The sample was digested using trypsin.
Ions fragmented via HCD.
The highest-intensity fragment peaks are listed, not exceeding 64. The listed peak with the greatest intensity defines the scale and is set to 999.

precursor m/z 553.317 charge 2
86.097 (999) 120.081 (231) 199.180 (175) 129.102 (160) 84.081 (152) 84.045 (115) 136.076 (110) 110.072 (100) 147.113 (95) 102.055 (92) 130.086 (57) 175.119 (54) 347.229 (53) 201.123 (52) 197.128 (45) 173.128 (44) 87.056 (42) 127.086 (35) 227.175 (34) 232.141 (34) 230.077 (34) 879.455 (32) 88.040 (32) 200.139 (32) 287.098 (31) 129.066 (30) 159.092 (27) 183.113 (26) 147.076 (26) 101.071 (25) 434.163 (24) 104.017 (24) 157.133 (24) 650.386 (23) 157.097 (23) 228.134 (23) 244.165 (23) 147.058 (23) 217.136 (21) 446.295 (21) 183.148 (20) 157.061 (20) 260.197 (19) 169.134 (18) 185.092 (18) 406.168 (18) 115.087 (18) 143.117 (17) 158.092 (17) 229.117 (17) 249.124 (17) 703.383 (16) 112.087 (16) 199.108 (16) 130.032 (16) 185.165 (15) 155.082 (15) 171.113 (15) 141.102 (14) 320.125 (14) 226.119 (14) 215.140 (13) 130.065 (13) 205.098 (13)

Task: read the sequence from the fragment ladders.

For the precursor at m/z 553.317 in charge state 2+, the neutral mass is 1104.619 Da.

y ions, from the C-terminus, starting at water plus a proton (19.018):
y1 147.113: +128.095 = K
y2 260.197: +113.084 = L/I
y3 347.229: +87.032 = S
y4 446.295: +99.066 = V
y6 650.386: +204.091 = perhaps F + G (order unknown)
y8 879.455: +229.069 = perhaps D + N (order unknown)
Interval from the last y ion to the full peptide (MH+): 226.17 = a mass that would fit L/I + L/I

Sequence with mass gaps: <gap 226.17><gap 229.069><gap 204.091>VSLK. L is written for L/I.

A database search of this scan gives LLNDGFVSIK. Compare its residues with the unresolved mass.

The gap of 226.17 is LL, calculated 226.168.
The gap of 229.069 is ND, calculated 229.070.
The gap of 204.091 is GF, calculated 204.090.
Calculated mass 1104.618 Da; observed 1104.619 Da.

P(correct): 99%
Identified fragments: [(147.11, "y1"), (260.20, "y2"), (347.23, "y3"), (446.30, "y4"), (650.39, "y6"), (879.46, "y8"), (227.18, "b2"), (129.10, "y1-H2O"), (130.09, "y1-NH3"), (199.18, "a2"), (173.13, "int. SI-CO"), (183.11, "int. SI-H2O"), (200.14, "int. LN-CO"), (201.12, "int. SI"), (205.10, "int. GF"), (228.13, "int. LN"), (230.08, "int. ND"), (287.10, "int. NDG"), (320.13, "int. DGF"), (434.16, "int. NDGF"), (84.08, "imm(K-NH3)"), (86.10, "imm(L/I)"), (87.06, "imm(N)"), (88.04, "imm(D)"), (120.08, "imm(F)")]